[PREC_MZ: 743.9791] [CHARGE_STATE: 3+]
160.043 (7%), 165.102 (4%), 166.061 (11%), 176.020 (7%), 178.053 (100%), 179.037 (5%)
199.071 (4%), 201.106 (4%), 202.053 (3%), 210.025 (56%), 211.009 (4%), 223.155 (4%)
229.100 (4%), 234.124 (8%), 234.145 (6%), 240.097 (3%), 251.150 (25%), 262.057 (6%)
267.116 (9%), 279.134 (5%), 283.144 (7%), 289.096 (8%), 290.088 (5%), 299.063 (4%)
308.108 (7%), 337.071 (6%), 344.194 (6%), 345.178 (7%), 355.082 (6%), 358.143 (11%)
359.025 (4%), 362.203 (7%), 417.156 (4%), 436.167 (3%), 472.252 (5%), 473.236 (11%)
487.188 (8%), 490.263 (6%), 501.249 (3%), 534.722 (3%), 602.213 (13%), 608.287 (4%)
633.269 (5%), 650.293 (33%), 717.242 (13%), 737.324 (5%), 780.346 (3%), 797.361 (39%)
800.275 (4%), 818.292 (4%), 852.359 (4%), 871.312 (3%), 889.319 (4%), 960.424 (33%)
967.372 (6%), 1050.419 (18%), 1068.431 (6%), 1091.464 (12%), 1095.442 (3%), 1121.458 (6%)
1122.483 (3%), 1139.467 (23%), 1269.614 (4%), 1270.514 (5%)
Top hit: IHPMEEDDTAMYFC[Carbamidomethyl]QQSK, very strong
Elemental formula: C94H140N24O33S3
Mass error: -1.0 ppm
Explained intensity: 54%
Bond coverage: 12 of 17
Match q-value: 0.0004
Measured neutral mass: 2228.915 Da
Order not shown by the fragments: I1-H2, P3-E5, D8-T9, S17-K18
Fragment matches:
m/z 201.106: internal-PM-CO
m/z 223.155: a2
m/z 229.100: internal-PM
m/z 234.145: y2
m/z 251.150: b2
m/z 289.096: internal-C[Carbamidomethyl]Q
m/z 308.108: internal-FC[Carbamidomethyl]
m/z 344.194: y3-H2O
m/z 345.178: y3-NH3
m/z 358.143: internal-PME
m/z 362.203: y3
m/z 417.156: internal-C[Carbamidomethyl]QQ
m/z 436.167: internal-FC[Carbamidomethyl]Q
m/z 472.252: y4-H2O
m/z 473.236: y4-NH3
m/z 487.188: internal-PMEE
m/z 490.263: y4
m/z 534.722: b9^2+
m/z 602.213: internal-MYFC[Carbamidomethyl]
m/z 608.287: b5
m/z 633.269: y5-NH3
m/z 650.293: y5
m/z 717.242: internal-PMEEDD
m/z 737.324: b6
m/z 797.361: y6
m/z 852.359: b7
m/z 960.424: y7
m/z 1050.419: b9-H2O
m/z 1068.431: b9
m/z 1091.464: y8
m/z 1121.458: b10-H2O
m/z 1139.467: b10
m/z 1270.514: b11

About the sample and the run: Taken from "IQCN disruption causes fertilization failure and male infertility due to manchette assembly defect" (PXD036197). Sampled organism(s): Mus musculus. Proteins were subjected to digestion with trypsin. The mass spectrometer used for acquisition was Q Exactive HF. Processing: isotope clusters collapsed and converted to charge 1; other peaks left as measured.